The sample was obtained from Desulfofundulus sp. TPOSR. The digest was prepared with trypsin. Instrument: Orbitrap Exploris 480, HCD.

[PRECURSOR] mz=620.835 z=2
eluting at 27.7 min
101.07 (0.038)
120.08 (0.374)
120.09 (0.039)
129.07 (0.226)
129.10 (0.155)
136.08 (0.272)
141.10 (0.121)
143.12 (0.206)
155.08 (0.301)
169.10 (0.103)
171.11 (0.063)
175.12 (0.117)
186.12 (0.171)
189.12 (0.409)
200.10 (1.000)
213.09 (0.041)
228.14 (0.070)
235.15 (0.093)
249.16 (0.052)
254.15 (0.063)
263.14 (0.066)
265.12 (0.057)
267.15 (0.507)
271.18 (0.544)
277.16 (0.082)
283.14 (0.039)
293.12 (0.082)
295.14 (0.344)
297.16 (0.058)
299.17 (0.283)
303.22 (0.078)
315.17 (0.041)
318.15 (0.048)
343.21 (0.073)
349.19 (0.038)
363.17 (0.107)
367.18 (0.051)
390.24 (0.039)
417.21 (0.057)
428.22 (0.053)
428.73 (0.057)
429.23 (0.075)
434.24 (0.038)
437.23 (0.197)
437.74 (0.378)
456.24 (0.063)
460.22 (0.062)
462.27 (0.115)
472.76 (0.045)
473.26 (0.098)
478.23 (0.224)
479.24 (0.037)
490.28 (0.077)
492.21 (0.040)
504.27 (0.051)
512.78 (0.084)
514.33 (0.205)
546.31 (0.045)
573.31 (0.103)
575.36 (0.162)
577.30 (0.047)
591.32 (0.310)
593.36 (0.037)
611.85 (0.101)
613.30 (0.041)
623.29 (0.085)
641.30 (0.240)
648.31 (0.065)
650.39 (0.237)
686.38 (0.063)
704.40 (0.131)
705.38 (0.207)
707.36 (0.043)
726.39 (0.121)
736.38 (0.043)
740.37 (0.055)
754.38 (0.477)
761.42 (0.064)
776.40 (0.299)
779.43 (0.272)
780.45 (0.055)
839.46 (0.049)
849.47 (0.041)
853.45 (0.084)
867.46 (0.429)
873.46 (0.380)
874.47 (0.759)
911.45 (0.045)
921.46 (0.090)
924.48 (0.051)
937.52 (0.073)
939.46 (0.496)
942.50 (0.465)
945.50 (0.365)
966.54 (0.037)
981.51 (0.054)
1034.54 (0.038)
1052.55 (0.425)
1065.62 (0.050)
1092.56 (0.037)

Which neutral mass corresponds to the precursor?
1239.655 Da. Working: subtract the proton mass 1.00728 from the m/z, then multiply by 2.

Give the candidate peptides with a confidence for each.
#1 AGAVYEGKYLLG, probability 99%

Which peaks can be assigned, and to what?
101.07: a2+
129.07: b2+
136.08: immonium Y
171.11: y2-H2O+
189.12: y2+
200.10: b3+
228.14: internal GAV
271.18: a4+
297.16: internal EGK-H2O
299.17: b4+
315.17: internal EGK
349.19: internal GKY
390.24: internal YLL
462.27: internal GKYL
478.23: internal YEGK
593.36: y5+
650.39: y6+
761.42: y7-H2O+
776.40: b8+
779.43: y7+
924.48: y8-H2O+
939.46: b9+
942.50: y8+
1034.54: b10-H2O+
1052.55: b10+

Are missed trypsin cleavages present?
Missed sites: 1, after K8.

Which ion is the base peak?
m/z 200.10 represents b3+, namely the first 3 residues (AGA), charge 1+.